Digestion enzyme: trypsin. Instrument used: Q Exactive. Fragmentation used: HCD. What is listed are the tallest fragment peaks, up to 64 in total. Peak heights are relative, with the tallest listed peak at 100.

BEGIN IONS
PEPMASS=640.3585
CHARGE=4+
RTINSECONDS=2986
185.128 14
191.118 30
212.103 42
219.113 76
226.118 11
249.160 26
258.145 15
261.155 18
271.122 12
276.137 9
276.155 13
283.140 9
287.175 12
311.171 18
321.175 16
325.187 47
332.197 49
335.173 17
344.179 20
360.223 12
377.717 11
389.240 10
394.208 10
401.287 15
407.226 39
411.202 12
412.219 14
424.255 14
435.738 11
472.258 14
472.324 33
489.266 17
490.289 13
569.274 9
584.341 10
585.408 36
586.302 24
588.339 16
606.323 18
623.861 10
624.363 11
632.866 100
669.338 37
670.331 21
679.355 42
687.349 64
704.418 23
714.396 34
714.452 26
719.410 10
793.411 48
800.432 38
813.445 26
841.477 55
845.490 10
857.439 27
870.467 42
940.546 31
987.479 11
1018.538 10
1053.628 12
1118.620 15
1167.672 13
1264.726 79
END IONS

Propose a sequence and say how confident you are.
KM[+15.9949]PVNTLFALYPNLVHTLTLEK
Est. probability: 0.99

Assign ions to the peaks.
632.87 y11++ | 1264.73 y11 | 219.11 FA internal | 687.35 b6 | 841.48 y7 | 332.20 LFA internal | 325.19 PNL internal | 212.10 PN internal | 800.43 b7 | 669.34 b6-H2O | 714.40 y12++ | 940.55 y8 | 191.12 FA-CO internal | 586.30 b5 | 704.42 y6 | 344.18 b6++ | 311.17 PVN internal | 335.17 b6-H2O++ | 258.15 y2-H2O | 185.13 AL internal | 424.26 PNLV internal | 472.26 b4 | 412.22 PVNT internal | 490.29 y4 | 276.16 y2 | 1167.67 y10 | 1053.63 y9 | 624.36 y11-H2O++ M+1 | 623.86 y11-H2O++ | 1018.54 b9 | 584.34 y10++ | 389.24 y3 | 276.14 b2 | 569.27 b5-NH3

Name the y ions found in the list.
y2, y3, y4, y6, y7, y8, y9, y10, y11 and y12.

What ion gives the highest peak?
You are looking at y11++ at m/z 632.866, which corresponds to the last 11 residues (PNLVHTLTLEK), charge 2+.